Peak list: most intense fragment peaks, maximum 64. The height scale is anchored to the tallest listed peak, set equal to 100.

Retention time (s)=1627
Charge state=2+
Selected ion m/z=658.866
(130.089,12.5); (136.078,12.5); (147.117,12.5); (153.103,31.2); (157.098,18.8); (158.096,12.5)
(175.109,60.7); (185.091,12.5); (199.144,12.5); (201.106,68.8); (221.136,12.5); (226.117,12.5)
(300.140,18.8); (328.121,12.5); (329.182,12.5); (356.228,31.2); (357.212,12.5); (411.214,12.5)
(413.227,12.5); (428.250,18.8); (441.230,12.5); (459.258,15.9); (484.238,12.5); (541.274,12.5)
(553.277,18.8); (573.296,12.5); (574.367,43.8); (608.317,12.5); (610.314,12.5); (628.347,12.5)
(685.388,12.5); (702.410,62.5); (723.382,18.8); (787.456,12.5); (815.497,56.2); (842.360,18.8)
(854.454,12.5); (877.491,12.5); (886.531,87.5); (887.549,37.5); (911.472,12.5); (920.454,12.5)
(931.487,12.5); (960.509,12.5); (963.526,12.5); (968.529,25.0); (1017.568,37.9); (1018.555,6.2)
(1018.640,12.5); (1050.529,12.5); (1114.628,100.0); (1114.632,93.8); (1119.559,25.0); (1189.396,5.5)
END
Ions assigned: y6+ = 702.410 | y7+ +L = 815.497 | y8+ +A = 886.531 | y9+ +M = 1017.568 | y10+ +P = 1114.628 | y1-NH3+ = 130.089 | y3-H2O+ = 356.228 | y3-NH3+ = 357.212 | y6-NH3+ = 685.388 | b2-H2O+ = 185.091 | a2+ = 175.109 | int. LQS = 329.182 | int. SIQV = 428.250
First choice: TTPMALQSIQVK
Confidence: high, 99%
Modifications: none
Formula: C57H101N15O18S
Bond coverage: 5 of 11
Protein match: Pyruvate kinase (LOC101489730, A0A1S2XZ36)
Protein positions: 567-578
Precursor neutral mass: 1315.717 Da
Order taken from the database: Q7-K12

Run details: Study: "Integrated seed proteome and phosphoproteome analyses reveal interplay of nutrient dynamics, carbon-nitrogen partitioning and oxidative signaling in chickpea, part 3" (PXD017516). The material is from Cicer arietinum. Proteins were cut into peptides with trypsin. The instrument was TripleTOF 6600.